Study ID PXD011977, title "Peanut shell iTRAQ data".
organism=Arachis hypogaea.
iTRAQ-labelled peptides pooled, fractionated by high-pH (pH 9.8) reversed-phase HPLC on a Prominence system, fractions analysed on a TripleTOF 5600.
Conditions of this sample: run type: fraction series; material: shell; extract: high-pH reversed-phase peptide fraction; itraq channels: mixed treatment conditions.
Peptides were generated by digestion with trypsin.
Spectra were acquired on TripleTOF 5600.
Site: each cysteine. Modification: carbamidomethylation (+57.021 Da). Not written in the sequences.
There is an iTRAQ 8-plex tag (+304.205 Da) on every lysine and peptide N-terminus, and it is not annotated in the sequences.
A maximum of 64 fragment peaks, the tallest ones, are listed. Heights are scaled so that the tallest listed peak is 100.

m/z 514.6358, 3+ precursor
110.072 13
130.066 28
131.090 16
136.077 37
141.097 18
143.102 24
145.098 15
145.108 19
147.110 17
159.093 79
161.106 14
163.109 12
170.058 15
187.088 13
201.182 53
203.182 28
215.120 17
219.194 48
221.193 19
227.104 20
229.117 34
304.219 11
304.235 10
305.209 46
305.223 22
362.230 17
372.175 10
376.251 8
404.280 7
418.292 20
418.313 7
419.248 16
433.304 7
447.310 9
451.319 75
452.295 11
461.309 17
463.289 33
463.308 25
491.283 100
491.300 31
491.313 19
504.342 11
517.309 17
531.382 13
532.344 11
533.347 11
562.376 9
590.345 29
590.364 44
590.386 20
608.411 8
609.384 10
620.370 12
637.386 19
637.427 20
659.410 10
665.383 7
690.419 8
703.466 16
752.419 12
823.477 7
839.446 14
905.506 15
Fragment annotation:
451.319: y1+ +K
637.386: y2+ +W
752.419: y3+ +D
839.446: y4+ +S
491.300: b1+ +W
590.364: b2+ +V
905.506: b5+ +LSD
620.370: y2-NH3+
517.309: y6-H2O++
463.289: a1+
562.376: a2+
159.093: imm(W)
Ranked matches:
#1 WVLSDWK [99%]
Mods: only the fixed ones | Formula: C60[13C]14H112N16[15N]2O17 | Monoisotopic mass: 1540.8863 Da | Cleavages seen: 6 of 6 | Observed mass: 1540.886 Da | Residues the ladder does not order: none